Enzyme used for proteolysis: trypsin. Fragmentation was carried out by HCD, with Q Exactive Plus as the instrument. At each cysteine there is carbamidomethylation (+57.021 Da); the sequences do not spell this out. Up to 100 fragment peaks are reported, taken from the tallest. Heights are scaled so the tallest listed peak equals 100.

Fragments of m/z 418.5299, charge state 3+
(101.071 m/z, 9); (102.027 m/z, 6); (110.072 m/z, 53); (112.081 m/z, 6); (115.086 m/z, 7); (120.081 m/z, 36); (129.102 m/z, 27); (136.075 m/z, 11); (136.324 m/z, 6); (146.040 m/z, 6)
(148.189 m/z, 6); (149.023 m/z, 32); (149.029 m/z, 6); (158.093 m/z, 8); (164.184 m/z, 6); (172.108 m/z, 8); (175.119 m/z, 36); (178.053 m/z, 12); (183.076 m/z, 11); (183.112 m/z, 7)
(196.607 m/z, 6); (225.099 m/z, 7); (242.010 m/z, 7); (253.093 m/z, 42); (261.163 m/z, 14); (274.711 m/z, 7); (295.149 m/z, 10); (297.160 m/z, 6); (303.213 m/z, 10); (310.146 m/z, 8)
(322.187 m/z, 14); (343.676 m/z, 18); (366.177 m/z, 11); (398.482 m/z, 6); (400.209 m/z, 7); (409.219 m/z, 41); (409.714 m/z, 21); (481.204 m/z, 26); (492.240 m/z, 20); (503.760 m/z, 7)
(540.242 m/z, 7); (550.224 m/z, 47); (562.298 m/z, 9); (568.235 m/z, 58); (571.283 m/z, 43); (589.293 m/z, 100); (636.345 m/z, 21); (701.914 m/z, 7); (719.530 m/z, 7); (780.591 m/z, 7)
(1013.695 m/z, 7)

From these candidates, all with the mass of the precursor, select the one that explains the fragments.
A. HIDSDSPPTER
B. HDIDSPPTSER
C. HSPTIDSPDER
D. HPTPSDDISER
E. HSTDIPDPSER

B, i.e. HDIDSPPTSER. b and y ion matches: 5 for A, 9 for B, 3 for C, 2 for D and 3 for E.

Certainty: confident
Peak labels: y1 +R (175.119); y4 +TSE (492.240); y5 +P (589.293); y5++ (295.149); y6++ +P (343.676); b2 +HD (253.093); b3 +I (366.177); b4 +D (481.204); b5 +S (568.235); y1-NH3 (158.093); y5-H2O (571.283); b5-H2O (550.224); a2 (225.099); a5 (540.242); immonium H (110.072)